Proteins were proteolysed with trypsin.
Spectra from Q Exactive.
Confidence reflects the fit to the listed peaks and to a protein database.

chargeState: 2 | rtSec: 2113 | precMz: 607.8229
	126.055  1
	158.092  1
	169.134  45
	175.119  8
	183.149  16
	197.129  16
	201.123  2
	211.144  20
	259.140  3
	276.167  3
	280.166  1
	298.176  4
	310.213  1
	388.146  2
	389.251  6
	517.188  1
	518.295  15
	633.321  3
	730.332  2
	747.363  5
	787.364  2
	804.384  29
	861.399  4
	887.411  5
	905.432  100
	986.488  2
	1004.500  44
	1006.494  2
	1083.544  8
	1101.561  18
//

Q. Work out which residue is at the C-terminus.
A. R, arginine.

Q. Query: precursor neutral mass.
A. Mass (neutral) 1213.631 Da, computed as (m/z − 1.00728) × 2.

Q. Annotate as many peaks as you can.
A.
- y(1)-NH3, 158.092
- int(PV-CO), 169.134
- y(1), 175.119
- a(2), 183.149
- int(PV), 197.129
- int(VT), 201.123
- b(2), 211.144
- y(2)-NH3, 259.140
- y(2), 276.167
- int(PVT-H2O), 280.166
- int(PVT), 298.176
- b(3), 310.213
- int(TGND), 388.146
- y(3), 389.251
- y(4), 518.295
- y(5), 633.321
- y(6)-NH3, 730.332
- y(6), 747.363
- y(7)-NH3, 787.364
- y(7), 804.384
- y(8), 905.432
- y(9)-H2O, 986.488
- y(9), 1004.500
- y(10)-H2O, 1083.544
- y(10), 1101.561

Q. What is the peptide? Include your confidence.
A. LPVTGNDEITR
Estimated confidence: firm

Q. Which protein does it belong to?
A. HAMP domain protein (TPHV1_70002, A0A0B7GWS7, Treponema phagedenis), residues 353 to 363; it is shared, with other genes numbering 1.

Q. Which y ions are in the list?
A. y1, y2, y3, y4, y5, y6, y7, y8, y9 and y10.

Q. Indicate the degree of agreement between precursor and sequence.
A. The calculated m/z comes out at 607.8224, for an error of +0.8 ppm.

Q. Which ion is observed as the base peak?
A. The peak at m/z 905.432 is y(8): the last 8 residues (TGNDEITR), charge 1+.